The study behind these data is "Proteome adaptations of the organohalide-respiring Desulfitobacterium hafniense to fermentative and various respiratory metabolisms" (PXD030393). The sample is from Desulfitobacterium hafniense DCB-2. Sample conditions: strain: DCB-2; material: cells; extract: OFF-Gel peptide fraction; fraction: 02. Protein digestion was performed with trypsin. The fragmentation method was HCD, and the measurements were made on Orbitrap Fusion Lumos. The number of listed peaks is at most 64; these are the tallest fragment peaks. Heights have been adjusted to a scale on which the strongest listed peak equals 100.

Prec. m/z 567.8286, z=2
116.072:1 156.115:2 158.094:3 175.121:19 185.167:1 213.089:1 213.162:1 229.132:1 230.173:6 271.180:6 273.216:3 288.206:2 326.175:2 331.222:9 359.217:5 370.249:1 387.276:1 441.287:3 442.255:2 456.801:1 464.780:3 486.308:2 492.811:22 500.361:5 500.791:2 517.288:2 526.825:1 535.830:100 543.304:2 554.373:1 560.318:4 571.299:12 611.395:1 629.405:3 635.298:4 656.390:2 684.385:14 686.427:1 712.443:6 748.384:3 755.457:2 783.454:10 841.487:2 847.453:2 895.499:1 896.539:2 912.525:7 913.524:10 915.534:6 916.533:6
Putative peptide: [TMT6plex]-EM[Oxidation]ELVLR (confidence 99%)
Molecular formula: C46[13C]4H88N11[15N]O15S
Precursor mass error: +9.6 ppm
Protein match: Chemotaxis protein CheA (Dhaf_4155, B8FTS1)
Residues: 429-435
Precursor neutral mass: 1133.643 Da
Order not shown by the fragments: none
Explained peaks: y1-NH3 (158.094) | y1 (175.121) | whole tag (230.173) | y2-NH3 (271.180) | y2 (288.206) | a1 (331.222) | b1 (359.217) | y3-NH3 (370.249) | y3 (387.276) | b2-CH4SO (442.255) | y4 (500.361) | precursor-CH4SO++ (535.830) | b3-CH4SO (571.299) | y5-H2O (611.395) | y5 (629.405) | b3 (635.298) | b4-CH4SO (684.385) | y6-CH4SO (712.443) | b4 (748.384) | b5-CH4SO (783.454) | b5 (847.453) | b6-CH4SO (896.539)